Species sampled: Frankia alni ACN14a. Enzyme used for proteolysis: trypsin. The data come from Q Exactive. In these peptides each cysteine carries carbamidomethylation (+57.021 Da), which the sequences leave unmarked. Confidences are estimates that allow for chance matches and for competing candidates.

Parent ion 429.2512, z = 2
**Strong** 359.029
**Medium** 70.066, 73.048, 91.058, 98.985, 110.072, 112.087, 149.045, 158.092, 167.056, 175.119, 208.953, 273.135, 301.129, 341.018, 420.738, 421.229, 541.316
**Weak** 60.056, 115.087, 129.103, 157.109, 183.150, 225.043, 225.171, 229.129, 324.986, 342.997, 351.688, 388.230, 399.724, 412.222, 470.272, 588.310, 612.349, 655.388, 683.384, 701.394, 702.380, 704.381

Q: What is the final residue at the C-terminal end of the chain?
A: R, arginine.

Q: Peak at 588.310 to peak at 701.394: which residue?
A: The difference is 113.084, which corresponds to leucine or isoleucine (L/I), residue mass 113.084.

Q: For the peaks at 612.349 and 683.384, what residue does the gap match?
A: They sit 71.035 apart, and that matches alanine (A) (residue mass 71.037).

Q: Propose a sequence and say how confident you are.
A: RLAEAAAR, probability 99%

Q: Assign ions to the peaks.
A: 112.087 (immonium R-NH3) | 157.109 (y1-H2O) | 158.092 (y1-NH3) | 175.119 (y1) | 229.129 (y2-NH3) | 388.230 (y4) | 420.738 (precursor-NH3^2) | 470.272 (b4) | 588.310 (y6) | 612.349 (b6) | 655.388 (a7) | 683.384 (b7) | 701.394 (y7)

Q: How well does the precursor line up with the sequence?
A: Calculated m/z: 429.2512; error: -0.1 ppm.

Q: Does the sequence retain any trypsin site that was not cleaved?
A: 1, namely after R1.

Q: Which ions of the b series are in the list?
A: b4, b6 and b7.

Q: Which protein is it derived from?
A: UvrABC system protein A (uvrA, Q0RGZ8), residues 963 to 970; the same sequence is also encoded elsewhere (other genes: 2).